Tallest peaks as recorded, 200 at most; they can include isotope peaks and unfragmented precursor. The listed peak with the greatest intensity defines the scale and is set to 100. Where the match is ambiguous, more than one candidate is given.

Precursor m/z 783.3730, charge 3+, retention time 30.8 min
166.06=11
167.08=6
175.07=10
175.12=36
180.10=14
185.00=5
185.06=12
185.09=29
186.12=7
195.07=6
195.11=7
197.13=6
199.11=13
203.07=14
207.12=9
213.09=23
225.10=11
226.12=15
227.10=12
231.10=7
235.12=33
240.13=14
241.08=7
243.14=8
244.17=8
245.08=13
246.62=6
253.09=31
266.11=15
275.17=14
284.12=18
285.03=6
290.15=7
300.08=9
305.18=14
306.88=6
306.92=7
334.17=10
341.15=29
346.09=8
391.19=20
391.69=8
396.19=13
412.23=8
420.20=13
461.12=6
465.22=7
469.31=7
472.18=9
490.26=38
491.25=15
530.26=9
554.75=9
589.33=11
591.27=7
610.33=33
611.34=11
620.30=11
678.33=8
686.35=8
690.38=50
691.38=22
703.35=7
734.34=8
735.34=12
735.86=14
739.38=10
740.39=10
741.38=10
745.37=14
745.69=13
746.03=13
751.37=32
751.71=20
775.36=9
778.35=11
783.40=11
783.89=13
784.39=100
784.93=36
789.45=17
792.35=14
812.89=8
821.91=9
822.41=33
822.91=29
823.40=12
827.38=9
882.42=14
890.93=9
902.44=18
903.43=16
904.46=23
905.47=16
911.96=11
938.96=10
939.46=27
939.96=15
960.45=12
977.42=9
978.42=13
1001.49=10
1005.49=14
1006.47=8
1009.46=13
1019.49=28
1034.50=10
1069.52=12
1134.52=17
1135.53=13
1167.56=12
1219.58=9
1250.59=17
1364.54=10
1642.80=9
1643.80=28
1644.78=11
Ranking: {"DPAGMPHPETGKDLYEPTHGAK": 0.90}
Modifications: none
Formula: C102H154N28O34S
Theoretical neutral mass: 2347.0903 Da
Precursor mass error: +2.9 ppm
Share of listed intensity explained: 16%
Backbone bonds with an ion: 10 of 21
Protein: Bifunctional 3'-phosphoadenosine 5'-phosphosulfate synthase 1 (Papss1, Q60967)
Species: Mus musculus
Precursor neutral mass: 2347.097 Da
Residues whose order the peaks leave open: D1-P2, P6-H7, P8-L14, P17-T18, G20-K22
Identified fragments:
* 185.09 = a2
* 195.07 = b2-H2O
* 213.09 = b2
* 266.11 = b3-H2O
* 275.17 = y3
* 284.12 = b3
* 341.15 = b4
* 412.23 = y4
* 472.18 = b5
* 610.33 = y6
* 611.34 = y6 iso1
* 739.38 = y7
* 812.89 = y15-H2O^2
* 821.91 = y15^2
* 902.44 = y8
* 903.43 = y8 iso1
* 938.96 = y17^2
* 1642.80 = y15

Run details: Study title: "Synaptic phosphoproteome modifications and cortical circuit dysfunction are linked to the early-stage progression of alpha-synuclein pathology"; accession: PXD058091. The sample originates from Mus musculus. Recorded for this sample: strain: C57; material: sensorimotor cortex homogenate; treatment: alpha-synuclein preformed fibrils; time: 3 months post-injection; extract: phosphopeptide enrichment (PolyMAC). Protease: trypsin. The spectra come from Orbitrap Fusion Lumos, and fragmentation was by HCD.